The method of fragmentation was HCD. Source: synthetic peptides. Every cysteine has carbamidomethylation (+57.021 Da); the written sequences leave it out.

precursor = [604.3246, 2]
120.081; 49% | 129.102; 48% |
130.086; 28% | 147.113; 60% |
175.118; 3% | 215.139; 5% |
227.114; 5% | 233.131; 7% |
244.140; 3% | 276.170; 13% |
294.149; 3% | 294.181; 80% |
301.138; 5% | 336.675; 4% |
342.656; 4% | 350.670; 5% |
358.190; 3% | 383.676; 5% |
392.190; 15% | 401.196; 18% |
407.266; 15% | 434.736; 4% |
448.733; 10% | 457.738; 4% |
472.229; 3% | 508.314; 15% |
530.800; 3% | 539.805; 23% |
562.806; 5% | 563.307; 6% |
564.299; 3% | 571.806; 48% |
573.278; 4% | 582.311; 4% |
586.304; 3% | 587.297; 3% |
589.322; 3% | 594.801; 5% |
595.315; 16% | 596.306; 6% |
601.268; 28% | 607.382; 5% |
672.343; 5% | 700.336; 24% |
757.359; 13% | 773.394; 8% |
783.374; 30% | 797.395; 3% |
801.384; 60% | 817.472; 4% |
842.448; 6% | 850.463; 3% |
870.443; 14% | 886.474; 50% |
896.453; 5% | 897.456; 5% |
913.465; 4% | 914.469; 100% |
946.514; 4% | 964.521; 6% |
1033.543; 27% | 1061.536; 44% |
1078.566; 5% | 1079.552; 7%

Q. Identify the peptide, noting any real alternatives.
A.
* SRNNEVTLFK: 99%

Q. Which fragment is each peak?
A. b8 (914.469), y2 (294.181), y1 (147.113), b7 (801.384), a8 (886.474), immonium F (120.081), y1-H2O (129.102), b9 (1061.536), b7-H2O (783.374), y1-NH3 (130.086), b5 (601.268), a9 (1033.543), b6 (700.336), b7²⁺ (401.196), precursor-H2O²⁺ (595.315), b7-H2O²⁺ (392.190), y4 (508.314), y3 (407.266), y2-H2O (276.170), b8-H2O²⁺ (448.733), a7 (773.394), y8 (964.521), b2-NH3 (227.114), internal TL (215.139), b6²⁺ (350.670), a6 (672.343), b5²⁺ (301.138), y5 (607.382), b8-H2O 13C (897.456), b8-H2O (896.453), a5 (573.278), b8²⁺ (457.738), y7 (850.463), b2 (244.140), b4 (472.229)

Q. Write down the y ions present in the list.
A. y1, y2, y3, y4, y5, y7 and y8.

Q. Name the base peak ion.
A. The peak at m/z 914.469 is assigned to b8, which represents the first 8 residues (SRNNEVTL), charge 1+.